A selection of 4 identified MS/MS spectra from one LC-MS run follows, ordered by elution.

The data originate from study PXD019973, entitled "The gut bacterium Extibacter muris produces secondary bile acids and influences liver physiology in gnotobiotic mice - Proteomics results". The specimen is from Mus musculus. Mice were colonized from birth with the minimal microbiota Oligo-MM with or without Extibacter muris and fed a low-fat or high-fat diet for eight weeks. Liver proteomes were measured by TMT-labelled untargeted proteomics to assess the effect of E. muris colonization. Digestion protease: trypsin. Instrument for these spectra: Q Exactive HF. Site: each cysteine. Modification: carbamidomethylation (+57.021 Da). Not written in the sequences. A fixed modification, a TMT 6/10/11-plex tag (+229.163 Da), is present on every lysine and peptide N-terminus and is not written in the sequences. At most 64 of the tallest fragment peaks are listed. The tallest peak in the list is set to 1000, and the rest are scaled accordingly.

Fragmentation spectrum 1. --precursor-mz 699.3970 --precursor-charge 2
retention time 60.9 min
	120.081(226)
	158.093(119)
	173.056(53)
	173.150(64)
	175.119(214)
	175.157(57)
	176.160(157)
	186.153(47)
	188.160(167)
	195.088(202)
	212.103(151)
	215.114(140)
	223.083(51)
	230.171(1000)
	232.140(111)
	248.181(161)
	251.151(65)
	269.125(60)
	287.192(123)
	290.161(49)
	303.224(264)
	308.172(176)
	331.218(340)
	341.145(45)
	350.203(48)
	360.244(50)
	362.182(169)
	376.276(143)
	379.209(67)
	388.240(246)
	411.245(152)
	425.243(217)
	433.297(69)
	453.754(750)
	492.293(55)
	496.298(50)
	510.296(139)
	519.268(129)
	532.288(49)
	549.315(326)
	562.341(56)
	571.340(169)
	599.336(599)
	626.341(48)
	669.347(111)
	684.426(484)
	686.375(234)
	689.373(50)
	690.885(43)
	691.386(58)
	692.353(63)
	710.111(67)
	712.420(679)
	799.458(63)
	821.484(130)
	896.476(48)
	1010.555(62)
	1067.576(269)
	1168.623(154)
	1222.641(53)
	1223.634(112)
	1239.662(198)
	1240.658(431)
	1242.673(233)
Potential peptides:
#1 TGPNLHGLFGR 99%
Backbone bonds with an ion: 9 of 10
Assigned peaks:
immonium F: 120.081
y1-17: 158.093
y1: 175.119
int HG: 195.088
int PN: 212.103
y2-17: 215.114
cleaved tag: 230.171
y2: 232.140
int LH: 251.151
int GPN: 269.125
a1: 303.224
int LHG: 308.172
b1: 331.218
a2: 360.244
y3-17: 362.182
y3: 379.209
b2: 388.240
b6^2+: 425.243
b7^2+: 453.754
y4: 492.293
b8^2+: 510.296
int PNLHG: 519.268
y5-17: 532.288
y5: 549.315
a4: 571.340
b4: 599.336
y6-17: 669.347
a5: 684.426
y6: 686.375
p-17^2+: 690.885
p-17^2+ isotope: 691.386
b5: 712.420
y7: 799.458
y8-17: 896.476
y9: 1010.555
y10: 1067.576

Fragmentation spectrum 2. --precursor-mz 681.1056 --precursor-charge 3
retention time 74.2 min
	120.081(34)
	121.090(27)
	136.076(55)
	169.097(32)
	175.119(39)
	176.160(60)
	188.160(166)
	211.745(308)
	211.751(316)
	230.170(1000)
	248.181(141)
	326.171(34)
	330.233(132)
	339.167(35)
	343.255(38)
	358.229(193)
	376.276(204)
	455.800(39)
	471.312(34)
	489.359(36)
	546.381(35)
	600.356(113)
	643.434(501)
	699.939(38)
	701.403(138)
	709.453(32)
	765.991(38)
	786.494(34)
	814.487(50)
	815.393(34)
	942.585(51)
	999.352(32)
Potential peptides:
#1 QLETILNKPGLK 99%
Backbone bonds with an ion: 9 of 11
Assigned peaks:
cleaved tag: 230.170
a1: 330.233
b1: 358.229
y1: 376.276
b2: 471.312
y2: 489.359
y3: 546.381
b3: 600.356
y4: 643.434
b8^2+: 699.939
b4: 701.403
a5: 786.494
b5: 814.487

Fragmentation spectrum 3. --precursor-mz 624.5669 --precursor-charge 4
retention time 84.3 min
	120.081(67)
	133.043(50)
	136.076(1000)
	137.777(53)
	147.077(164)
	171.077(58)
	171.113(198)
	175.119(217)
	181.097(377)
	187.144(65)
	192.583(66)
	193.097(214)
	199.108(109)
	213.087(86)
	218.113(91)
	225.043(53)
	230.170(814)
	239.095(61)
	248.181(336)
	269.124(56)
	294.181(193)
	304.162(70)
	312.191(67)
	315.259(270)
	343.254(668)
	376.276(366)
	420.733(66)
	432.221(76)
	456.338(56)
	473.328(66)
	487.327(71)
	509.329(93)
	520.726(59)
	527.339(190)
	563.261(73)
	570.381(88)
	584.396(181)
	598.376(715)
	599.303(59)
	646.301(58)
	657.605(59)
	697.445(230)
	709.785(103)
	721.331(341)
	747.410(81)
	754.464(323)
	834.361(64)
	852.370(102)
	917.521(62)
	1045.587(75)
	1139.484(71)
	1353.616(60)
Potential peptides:
#1 IPSAVGYQPTLATDMGTMQER 99%
Backbone bonds with an ion: 14 of 20
Assigned peaks:
immonium Y: 136.076
int AV: 171.113
y1: 175.119
int PT-18: 181.097
int PT: 199.108
cleaved tag: 230.170
int PTL-18: 294.181
y2: 304.162
int PTL: 312.191
a1: 315.259
b1: 343.254
y3: 432.221
b3-18: 509.329
b3: 527.339
y4: 563.261
a4: 570.381
b4: 598.376
int PTLATD: 599.303
y5-18: 646.301
b5: 697.445
y6: 721.331
b6: 754.464
y7-18: 834.361
y7: 852.370
b8: 1045.587
y10: 1139.484
y12: 1353.616

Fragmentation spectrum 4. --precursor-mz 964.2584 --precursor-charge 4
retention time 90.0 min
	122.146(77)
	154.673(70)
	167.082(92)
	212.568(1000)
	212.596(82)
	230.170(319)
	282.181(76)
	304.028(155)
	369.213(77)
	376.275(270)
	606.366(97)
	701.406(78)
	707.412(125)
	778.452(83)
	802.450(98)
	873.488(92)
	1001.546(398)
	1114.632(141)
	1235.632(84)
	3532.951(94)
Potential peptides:
#1 VSLGDTAQIPSALQGPQATPLAASDPSDSAATTEK 90%
Backbone bonds with an ion: 10 of 34
Assigned peaks:
cleaved tag: 230.170
int PLA: 282.181
int IPSA: 369.213
y1: 376.275
y3: 606.366
b5: 701.406
y4: 707.412
y5: 778.452
b6: 802.450
b7: 873.488
b8: 1001.546
b9: 1114.632
y10: 1235.632